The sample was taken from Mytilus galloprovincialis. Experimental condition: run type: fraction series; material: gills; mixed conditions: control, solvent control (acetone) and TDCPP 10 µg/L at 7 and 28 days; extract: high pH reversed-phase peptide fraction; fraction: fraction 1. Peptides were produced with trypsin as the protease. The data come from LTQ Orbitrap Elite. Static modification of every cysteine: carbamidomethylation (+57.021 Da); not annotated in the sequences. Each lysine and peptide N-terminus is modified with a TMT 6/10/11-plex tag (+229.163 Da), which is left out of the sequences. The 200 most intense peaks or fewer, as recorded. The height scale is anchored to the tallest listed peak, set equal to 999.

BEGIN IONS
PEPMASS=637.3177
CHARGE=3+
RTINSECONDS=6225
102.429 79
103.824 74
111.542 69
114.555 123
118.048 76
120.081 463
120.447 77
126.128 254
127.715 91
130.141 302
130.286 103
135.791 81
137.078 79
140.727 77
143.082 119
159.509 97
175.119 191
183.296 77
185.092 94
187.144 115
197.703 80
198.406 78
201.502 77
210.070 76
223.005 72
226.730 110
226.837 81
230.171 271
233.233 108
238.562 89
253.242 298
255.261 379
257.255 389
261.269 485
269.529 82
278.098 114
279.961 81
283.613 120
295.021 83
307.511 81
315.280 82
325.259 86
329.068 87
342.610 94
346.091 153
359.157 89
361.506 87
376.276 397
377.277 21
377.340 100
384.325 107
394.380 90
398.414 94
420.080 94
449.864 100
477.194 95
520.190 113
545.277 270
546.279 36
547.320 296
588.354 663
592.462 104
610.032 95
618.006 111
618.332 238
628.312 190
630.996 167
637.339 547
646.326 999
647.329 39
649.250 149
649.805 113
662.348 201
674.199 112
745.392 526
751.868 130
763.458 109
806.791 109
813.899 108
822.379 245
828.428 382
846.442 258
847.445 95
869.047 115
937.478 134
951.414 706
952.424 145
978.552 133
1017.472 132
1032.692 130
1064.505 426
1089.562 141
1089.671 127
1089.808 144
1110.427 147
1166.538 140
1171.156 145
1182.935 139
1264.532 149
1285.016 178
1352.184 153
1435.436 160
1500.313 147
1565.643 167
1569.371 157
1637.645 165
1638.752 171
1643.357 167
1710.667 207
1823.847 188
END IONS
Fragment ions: y1 = 175.12 | y5 = 547.32 | y6 = 662.35 | y7 = 822.38 | y8 = 951.41 | y9 = 1064.51 | b3 = 545.28 | b4 = 646.33 | b5 = 745.39 | b6 = 846.44 | b4-H2O = 628.31 | b6-H2O = 828.43 | a4 = 618.33 | whole tag = 230.17 | reporter ion = 126.13 | reporter ion = 130.14 | b3 13C = 546.28 | b4 13C = 647.33 | b6 13C = 847.45 | y8 13C = 952.42
Sequences that fit:
  EGETVTIECDTTGIR | very high, 99%
PTMs: only the fixed ones
Theoretical neutral mass: 1908.9302 Da
Precursor error: +0.6 ppm
Matched intensity: 32%
Cleavages seen: 9 of 14
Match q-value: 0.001
Precursor neutral mass: 1908.931 Da